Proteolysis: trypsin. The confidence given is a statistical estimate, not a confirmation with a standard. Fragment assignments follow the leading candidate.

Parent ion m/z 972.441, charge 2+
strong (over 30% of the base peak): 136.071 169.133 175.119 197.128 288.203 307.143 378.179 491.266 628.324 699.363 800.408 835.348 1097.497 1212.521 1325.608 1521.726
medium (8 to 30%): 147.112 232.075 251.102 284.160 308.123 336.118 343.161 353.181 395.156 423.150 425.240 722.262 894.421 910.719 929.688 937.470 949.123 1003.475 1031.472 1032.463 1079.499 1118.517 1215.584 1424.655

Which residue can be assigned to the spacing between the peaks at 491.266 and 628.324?
The residue matching the gap of 137.058 is histidine (H), residue mass 137.059.

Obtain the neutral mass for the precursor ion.
Neutral mass = 2 × (m/z − 1.00728) = 1942.867 Da.

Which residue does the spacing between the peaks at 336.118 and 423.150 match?
The spacing of 87.032 matches serine (S), whose residue mass is 87.032.

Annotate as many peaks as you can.
147.112 is y1 +K, 307.143 is y2 +C[Carbamidomethyl], 378.179 is y3 +A, 491.266 is y4 +I, 628.324 is y5 +H, 699.363 is y6 +A, 800.408 is y7 +T, 937.470 is y8 +H, 1097.497 is y9 +C[Carbamidomethyl], 1212.521 is y10 +D, 1325.608 is y11 +L, 1521.726 is y13 +PV, 336.118 is b3 +N[Deamidated]GY, 423.150 is b4 +S, 308.123 is a3, 395.156 is a4, 169.133 is int. PV-CO, 197.128 is int. PV, 232.075 is int. AC[Carbamidomethyl], 251.102 is int. YS, 284.160 is int. SPV, 425.240 is int. PVLD

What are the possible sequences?
N[Deamidated]GYSPVLDC[Carbamidomethyl]HTAHIAC[Carbamidomethyl]K
Confidence: good, 95%

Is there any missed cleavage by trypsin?
Zero missed sites.

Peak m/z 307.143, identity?
The peak at m/z 307.143 is y2: the last 2 residues (CK), charge 1+.

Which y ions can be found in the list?
y1, y2, y3, y4, y5, y6, y7, y8, y9, y10, y11 and y13.